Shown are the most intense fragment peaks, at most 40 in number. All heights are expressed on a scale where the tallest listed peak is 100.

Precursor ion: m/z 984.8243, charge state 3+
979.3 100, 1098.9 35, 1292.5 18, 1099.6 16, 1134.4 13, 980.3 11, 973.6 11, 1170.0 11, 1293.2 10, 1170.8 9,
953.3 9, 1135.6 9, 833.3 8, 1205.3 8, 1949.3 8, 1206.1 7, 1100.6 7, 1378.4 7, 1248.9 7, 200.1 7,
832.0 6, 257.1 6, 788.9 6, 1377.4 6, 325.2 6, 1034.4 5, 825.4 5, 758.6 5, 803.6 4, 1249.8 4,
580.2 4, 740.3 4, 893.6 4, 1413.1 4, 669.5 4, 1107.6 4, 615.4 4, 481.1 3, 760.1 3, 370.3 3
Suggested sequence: QAGLSSAAAPFSSDSPRPTHPSPQSSTRK
Reliability: probable, 90%
Competing matches: none in contention
Monoisotopic mass: 2951.4486 Da | Error: +0.8 ppm | Intensity explained: 36% | Bond coverage: 11 of 28 | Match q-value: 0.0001 | Organism: Mus musculus | Observed mass: 2951.451 Da | Order taken from the database: P10-D14, P16-K29
Assignments: y20(2+) = 1098.9, y25(2+) = 1292.5, y21(2+) = 1134.4, a11 = 973.6, y22(2+) = 1170.0, y23(2+) = 1205.3, y24(2+) = 1248.9, b2 = 200.1, y15(2+) = 832.0, b3 = 257.1, y14(2+) = 788.9, y28(2+) = 1413.1, b8-NH3 = 669.5, y10-NH3 = 1107.6, b7 = 615.4, b4 = 370.3

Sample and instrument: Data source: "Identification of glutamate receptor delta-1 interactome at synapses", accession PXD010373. The origin of the sample is Mus musculus. Peptides were generated by digestion with trypsin. Which instrument and fragmentation? Orbitrap Fusion Lumos and HCD. Low-resolution MS/MS; allow 0.5 m/z on fragment masses.